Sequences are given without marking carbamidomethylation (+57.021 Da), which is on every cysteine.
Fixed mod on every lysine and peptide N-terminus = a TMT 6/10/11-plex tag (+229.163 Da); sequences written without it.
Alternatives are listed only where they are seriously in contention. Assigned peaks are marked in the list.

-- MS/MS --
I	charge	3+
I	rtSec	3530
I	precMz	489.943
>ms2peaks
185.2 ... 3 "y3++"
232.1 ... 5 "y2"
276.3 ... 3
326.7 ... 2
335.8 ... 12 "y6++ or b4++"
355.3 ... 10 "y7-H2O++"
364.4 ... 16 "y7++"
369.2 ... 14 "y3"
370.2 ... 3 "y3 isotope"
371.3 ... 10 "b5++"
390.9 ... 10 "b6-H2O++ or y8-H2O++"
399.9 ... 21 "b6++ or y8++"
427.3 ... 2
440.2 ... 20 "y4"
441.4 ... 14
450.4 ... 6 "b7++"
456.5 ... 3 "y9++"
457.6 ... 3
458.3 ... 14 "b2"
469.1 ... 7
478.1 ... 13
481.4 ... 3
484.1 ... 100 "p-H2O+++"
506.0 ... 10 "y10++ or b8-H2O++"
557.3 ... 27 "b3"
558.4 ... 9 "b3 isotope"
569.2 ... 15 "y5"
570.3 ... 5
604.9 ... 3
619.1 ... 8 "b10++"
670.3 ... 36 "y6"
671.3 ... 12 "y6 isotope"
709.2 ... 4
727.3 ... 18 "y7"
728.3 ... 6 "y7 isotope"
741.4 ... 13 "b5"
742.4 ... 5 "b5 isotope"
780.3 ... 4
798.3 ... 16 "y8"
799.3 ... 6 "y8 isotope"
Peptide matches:
  VEVLAGTEAHGR 99%
Molecular formula: C60[13C]4H107N18[15N]O20 | Protein: Mannose-1-phosphate guanylyltransferase (PAPYR_3504, A0ABQ8URW0) | Protein's organism: Paratrimastix pyriformis | Observed mass: 1466.807 Da

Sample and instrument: The specimen is from Paratrimastix pyriformis. Sample details: material: cells; tmt channels: differential centrifugation subcellular fractions (LOPIT). Enzyme used for proteolysis: trypsin. Instrument used: Orbitrap Fusion. Fragmentation used: CID. Fragments were measured at unit resolution, so match them within 0.5 m/z.